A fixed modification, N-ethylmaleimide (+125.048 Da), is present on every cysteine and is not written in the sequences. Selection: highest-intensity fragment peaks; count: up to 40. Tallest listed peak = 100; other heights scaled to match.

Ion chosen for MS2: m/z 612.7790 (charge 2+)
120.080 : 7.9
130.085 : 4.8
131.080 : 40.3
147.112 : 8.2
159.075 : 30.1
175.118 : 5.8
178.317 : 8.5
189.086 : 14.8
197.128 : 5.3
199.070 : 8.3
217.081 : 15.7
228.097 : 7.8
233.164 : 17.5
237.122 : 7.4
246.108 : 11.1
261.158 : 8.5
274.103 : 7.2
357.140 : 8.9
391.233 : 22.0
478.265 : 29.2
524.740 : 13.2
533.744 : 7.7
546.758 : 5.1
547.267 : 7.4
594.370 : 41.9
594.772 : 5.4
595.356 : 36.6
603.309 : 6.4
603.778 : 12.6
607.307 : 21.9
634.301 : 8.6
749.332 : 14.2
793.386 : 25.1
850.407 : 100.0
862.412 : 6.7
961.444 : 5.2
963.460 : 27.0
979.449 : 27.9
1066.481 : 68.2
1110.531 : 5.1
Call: SASEGWESPFK
Confidence: near certain
Molecular formula: C55H77N13O19; Precursor mass error: -2.0 ppm; Share of listed intensity explained: 70%; Cleavages seen: 8 of 10; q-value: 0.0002; Neutral mass: 1223.543 Da; Residues the ladder does not order: S1-A2, P9-F10
Peaks accounted for:
  850.407 y7
  1066.481 y9
  131.080 a2
  159.075 b2
  478.265 y4
  979.449 y8
  793.386 y6
  391.233 y3
  607.307 y5
  217.081 int SE
  189.086 int SE-CO
  524.740 y9-H2O²⁺
  603.778 precursor-H2O²⁺
  246.108 b3
  357.140 b4-H2O
  199.070 int SE-H2O
  147.112 y1
  120.080 imm. F
  228.097 b3-H2O
  533.744 y9²⁺
  274.103 int SEG
  961.444 y8-H2O
  130.085 y1-NH3

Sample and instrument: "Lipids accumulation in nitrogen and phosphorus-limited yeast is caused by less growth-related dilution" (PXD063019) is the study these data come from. Organisms in this study: Yarrowia lipolytica and Rhodotorula toruloides. Experimental condition: strain: IFO0880; material: cells; method: label-free data-dependent acquisition, Orbitrap Fusion Lumos. Digested with trypsin. Fragmentation was done with HCD.